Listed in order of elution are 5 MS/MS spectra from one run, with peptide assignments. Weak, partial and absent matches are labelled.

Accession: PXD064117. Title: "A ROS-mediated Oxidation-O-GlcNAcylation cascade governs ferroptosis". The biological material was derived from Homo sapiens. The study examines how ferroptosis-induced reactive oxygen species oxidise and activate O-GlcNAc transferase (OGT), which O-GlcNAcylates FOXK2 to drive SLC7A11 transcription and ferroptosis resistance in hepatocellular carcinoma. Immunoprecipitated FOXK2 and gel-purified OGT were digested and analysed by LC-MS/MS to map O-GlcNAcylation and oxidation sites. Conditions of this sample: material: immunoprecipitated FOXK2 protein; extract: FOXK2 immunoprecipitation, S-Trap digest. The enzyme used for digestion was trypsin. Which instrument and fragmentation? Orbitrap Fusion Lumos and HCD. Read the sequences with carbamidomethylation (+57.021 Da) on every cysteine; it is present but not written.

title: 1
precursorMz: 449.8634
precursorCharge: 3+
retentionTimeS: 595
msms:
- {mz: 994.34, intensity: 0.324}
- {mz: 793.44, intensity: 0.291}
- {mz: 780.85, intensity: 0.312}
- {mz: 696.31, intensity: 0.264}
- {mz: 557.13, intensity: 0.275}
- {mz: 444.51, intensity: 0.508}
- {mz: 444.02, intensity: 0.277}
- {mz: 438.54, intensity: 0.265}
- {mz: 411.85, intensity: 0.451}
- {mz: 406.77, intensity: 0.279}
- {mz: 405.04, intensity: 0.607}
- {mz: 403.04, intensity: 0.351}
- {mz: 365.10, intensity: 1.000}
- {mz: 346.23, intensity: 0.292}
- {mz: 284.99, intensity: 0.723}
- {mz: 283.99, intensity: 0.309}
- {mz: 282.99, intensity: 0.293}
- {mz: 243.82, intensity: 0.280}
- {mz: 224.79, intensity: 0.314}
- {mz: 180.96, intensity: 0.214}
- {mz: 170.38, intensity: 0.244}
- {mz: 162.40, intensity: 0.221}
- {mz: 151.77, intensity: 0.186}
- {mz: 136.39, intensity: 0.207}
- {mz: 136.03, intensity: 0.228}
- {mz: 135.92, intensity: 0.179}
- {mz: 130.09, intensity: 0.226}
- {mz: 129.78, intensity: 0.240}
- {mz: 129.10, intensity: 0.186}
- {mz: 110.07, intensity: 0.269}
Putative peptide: none found

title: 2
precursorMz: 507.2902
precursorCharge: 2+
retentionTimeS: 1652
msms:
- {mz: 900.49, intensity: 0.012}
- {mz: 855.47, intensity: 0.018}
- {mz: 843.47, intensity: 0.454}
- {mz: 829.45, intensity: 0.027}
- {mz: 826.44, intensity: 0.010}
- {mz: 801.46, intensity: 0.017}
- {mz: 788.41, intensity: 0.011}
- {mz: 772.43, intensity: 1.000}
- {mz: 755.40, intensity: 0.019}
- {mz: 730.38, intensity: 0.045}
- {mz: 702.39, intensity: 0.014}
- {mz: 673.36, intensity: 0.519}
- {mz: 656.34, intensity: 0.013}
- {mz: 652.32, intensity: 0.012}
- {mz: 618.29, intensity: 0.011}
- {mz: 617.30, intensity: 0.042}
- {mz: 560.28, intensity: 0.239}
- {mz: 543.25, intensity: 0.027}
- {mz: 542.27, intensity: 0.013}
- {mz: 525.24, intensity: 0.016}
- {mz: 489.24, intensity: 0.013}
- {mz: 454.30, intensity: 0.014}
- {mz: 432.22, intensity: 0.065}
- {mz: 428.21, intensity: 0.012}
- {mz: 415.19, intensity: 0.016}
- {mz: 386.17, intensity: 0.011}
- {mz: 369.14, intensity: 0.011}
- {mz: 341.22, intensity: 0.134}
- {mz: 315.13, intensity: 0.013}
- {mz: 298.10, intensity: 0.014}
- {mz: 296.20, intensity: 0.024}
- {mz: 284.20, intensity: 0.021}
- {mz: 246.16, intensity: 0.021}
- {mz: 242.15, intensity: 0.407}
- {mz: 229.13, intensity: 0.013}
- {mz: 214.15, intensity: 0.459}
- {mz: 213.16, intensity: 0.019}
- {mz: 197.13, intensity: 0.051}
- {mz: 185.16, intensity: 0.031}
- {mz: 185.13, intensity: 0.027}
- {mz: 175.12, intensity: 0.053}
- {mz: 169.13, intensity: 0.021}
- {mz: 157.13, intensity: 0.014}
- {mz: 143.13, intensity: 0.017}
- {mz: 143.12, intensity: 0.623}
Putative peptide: LGALELNQR
Posterior probability: 80%
Other candidates: another sequence or form (confidence 20%)
Explained peaks: 772.43 -> y6; 143.12 -> a2; 214.15 -> a3; 843.47 -> y7; 242.15 -> b3; 175.12 -> y1; 185.13 -> int(AL); 755.40 -> y6-17; 157.13 -> int(AL-28); 900.49 -> y8; 826.44 -> y7-17

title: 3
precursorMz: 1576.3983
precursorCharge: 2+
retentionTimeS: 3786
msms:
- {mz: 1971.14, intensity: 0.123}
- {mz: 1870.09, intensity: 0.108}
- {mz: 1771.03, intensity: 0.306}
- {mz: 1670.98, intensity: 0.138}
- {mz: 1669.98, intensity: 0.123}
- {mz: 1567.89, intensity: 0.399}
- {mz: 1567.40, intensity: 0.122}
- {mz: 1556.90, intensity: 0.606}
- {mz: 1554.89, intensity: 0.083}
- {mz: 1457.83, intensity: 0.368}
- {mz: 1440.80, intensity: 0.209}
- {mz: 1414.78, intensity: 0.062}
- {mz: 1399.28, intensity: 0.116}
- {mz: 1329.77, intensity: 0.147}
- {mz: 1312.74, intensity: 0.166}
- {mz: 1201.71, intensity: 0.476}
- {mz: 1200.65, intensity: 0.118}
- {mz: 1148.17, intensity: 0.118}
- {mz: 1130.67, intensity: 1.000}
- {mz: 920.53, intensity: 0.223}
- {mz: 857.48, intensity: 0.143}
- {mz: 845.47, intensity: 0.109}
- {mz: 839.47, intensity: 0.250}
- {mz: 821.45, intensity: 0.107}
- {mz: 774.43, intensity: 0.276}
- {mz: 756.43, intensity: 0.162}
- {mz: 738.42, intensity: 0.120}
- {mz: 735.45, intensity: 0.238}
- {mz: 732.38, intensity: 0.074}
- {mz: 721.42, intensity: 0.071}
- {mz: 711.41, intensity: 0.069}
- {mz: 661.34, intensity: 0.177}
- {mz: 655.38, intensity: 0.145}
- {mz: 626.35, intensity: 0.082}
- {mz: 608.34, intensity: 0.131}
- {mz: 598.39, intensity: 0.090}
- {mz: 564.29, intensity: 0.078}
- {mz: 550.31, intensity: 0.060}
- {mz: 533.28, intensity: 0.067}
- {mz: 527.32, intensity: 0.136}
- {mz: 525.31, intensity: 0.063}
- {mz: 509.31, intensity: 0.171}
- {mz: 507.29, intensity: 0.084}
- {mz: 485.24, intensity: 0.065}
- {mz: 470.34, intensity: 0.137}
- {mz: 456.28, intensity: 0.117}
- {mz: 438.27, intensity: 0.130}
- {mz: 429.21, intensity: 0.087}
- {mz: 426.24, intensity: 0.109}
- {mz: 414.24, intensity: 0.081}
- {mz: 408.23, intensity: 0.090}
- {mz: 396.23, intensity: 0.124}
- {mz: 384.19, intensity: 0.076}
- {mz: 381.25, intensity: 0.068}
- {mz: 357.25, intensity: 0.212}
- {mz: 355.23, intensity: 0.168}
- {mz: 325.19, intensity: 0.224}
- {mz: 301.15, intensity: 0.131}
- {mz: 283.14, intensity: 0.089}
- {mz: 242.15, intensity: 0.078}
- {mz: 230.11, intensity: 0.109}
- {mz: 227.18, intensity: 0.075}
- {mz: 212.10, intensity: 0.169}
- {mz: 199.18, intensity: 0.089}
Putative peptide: IIQTAQTTPVQTVTIVQQAPLGQHQLPIK
Posterior probability: 99%
PTMs: none
Molecular formula: C141H239N39O42
Precursor error: +1.8 ppm
Bonds covered: 21 of 28
Species: Homo sapiens
Explained peaks: 1130.67 -> y10; 1556.90 -> y14; 1201.71 -> y11; 1567.89 -> parent-17^2; 1457.83 -> y13; 1771.03 -> y16; 839.47 -> b8-18; 735.45 -> y6; 325.19 -> int(PVQ); 920.53 -> y8; 357.25 -> y3; 1440.80 -> y13-17; 661.34 -> int(PLGQHQ); 509.31 -> b5-18; 212.10 -> int(QT-18); 355.23 -> b3; 1312.74 -> y12-17; 756.43 -> b7; 1329.77 -> y12; 655.38 -> b6; 857.48 -> b8; 1670.98 -> y15 isotope; 470.34 -> y4; 527.32 -> b5; 301.15 -> int(QTA); 438.27 -> b4-18; 396.23 -> int(PLGQ); 1669.98 -> y15; 1971.14 -> y18; 1567.40 -> parent-18^2; 738.42 -> b7-18; 1148.17 -> y21^2; 456.28 -> b4; 1399.28 -> y26^2; 230.11 -> int(QT); 426.24 -> int(TPVQ); 1870.09 -> y17; 598.39 -> y5; 199.18 -> a2; 283.14 -> int(QTA-18); 429.21 -> int(QTAQ); 626.35 -> int(PVQTVT); 414.24 -> int(IQTA); 242.15 -> int(IQ); 227.18 -> b2; 533.28 -> int(PLGQH); 525.31 -> int(PVQTV)

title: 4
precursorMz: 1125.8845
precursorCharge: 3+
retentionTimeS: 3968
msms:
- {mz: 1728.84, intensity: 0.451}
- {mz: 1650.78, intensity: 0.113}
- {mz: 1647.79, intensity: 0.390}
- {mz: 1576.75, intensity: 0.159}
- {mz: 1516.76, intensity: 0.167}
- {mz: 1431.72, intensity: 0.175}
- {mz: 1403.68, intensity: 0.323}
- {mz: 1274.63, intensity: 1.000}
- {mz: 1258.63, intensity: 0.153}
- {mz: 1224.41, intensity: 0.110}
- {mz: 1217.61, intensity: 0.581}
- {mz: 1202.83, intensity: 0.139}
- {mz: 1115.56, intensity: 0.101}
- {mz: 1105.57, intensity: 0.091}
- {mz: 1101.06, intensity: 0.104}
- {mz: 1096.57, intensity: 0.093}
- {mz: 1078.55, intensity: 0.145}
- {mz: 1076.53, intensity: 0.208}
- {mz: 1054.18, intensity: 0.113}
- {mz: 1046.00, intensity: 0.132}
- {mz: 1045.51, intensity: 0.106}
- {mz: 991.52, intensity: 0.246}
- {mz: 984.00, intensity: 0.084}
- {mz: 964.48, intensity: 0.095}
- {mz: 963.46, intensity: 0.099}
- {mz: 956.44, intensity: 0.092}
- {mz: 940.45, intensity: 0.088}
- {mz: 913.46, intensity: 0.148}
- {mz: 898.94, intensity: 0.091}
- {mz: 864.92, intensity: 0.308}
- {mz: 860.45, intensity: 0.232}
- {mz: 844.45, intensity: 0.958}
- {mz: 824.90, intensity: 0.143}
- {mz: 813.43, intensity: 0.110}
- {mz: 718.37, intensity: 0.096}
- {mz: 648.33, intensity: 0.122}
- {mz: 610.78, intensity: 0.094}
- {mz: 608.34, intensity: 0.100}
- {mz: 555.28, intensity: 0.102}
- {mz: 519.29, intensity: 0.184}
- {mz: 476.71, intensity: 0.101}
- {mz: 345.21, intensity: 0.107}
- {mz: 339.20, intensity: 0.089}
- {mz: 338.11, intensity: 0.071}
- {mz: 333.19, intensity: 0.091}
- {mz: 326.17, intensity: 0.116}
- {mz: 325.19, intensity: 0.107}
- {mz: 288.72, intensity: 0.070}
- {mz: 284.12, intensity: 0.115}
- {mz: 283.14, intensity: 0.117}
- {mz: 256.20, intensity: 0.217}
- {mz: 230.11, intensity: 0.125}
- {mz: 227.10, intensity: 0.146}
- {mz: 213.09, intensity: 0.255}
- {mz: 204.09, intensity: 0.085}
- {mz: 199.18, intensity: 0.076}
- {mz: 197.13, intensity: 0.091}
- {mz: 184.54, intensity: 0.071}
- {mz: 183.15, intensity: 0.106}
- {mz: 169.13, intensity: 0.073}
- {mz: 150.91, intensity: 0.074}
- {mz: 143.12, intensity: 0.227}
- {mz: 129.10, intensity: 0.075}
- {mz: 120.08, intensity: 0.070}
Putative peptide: TDPAGLSSPHLPGTSSAAPDLEGPEFPVESVASR
Posterior probability: 90%
PTMs: none
Molecular formula: C146H227N39O53
Precursor error: +1.5 ppm
Bonds covered: 14 of 33
Species: Homo sapiens
Explained peaks: 1274.63 -> y12; 844.45 -> y8; 1217.61 -> y11; 1728.84 -> y16; 1647.79 -> b18; 1403.68 -> y13; 864.92 -> y16^2; 213.09 -> int(DP); 991.52 -> y9; 1076.53 -> b11; 519.29 -> y5; 1516.76 -> y14; 1576.75 -> b17; 227.10 -> int(PE); 230.11 -> int(SAA); 648.33 -> y6; 326.17 -> int(PDL); 284.12 -> int(DPA); 555.28 -> b6; 963.46 -> b10; 333.19 -> y3; 197.13 -> int(PV); 339.20 -> int(PAGL); 169.13 -> int(PV-28); 120.08 -> imm. F

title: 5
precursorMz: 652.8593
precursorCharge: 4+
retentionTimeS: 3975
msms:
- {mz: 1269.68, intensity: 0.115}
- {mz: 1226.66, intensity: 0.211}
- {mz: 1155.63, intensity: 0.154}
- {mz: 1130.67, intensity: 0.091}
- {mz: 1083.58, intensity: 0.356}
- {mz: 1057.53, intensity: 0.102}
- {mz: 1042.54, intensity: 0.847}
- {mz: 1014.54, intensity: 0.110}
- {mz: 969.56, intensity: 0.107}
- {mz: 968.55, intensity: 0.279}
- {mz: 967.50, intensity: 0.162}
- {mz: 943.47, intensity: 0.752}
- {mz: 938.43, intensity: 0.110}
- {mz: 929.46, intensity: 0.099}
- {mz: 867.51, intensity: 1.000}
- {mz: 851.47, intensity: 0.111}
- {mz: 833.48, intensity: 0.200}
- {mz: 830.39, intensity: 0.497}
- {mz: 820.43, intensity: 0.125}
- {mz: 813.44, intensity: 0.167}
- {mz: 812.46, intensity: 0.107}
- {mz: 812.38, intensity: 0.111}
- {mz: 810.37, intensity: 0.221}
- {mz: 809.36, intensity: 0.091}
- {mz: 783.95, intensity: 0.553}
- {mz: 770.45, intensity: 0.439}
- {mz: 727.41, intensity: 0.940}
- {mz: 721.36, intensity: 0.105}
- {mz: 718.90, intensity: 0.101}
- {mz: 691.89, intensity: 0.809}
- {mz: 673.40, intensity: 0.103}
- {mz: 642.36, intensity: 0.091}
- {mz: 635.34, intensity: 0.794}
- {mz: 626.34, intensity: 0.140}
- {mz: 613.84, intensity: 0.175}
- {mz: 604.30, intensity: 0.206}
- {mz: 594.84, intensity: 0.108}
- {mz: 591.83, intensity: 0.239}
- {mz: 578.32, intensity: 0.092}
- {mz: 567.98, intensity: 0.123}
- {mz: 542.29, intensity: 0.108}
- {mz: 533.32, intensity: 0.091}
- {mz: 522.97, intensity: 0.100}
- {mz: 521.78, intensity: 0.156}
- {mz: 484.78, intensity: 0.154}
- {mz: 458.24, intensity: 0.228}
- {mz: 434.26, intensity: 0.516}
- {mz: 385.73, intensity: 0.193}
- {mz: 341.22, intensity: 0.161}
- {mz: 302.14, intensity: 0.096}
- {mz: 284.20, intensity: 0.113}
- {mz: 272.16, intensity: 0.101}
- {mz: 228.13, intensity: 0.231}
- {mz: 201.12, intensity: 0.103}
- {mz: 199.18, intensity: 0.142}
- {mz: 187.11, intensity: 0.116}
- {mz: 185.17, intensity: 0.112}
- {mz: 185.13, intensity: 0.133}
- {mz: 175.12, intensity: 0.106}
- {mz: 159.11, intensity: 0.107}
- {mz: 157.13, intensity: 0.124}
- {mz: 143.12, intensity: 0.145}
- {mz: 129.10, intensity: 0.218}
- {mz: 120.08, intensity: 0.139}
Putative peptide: IKTEDGEGIVIALSVDTPPAAVREK
Posterior probability: 99%
PTMs: none
Molecular formula: C114H194N30O39
Precursor error: -1.5 ppm
Bonds covered: 12 of 24
Species: Homo sapiens
Explained peaks: 867.51 -> y8; 727.41 -> y14^2; 1042.54 -> b10; 691.89 -> y13^2; 635.34 -> y12^2; 943.47 -> b9; 783.95 -> y15^2; 434.26 -> y8^2; 830.39 -> b8; 770.45 -> y7; 1083.58 -> y10; 968.55 -> y9; 591.83 -> y11^2; 129.10 -> y1-18; 1226.66 -> b12; 833.48 -> y16^2; 385.73 -> y7^2; 613.84 -> b12^2; 521.78 -> b10^2; 1155.63 -> b11; 484.78 -> y9^2; 626.34 -> y12-18^2; 185.13 -> int(IA); 157.13 -> int(IA-28); 187.11 -> int(SV); 1269.68 -> y12; 284.20 -> int(VIA); 812.38 -> b8-18; 542.29 -> y10^2; 159.11 -> int(SV-28); 673.40 -> y6; 201.12 -> int(LS); 272.16 -> int(ALS); 522.97 -> y15^3; 302.14 -> int(SVD); 578.32 -> b11^2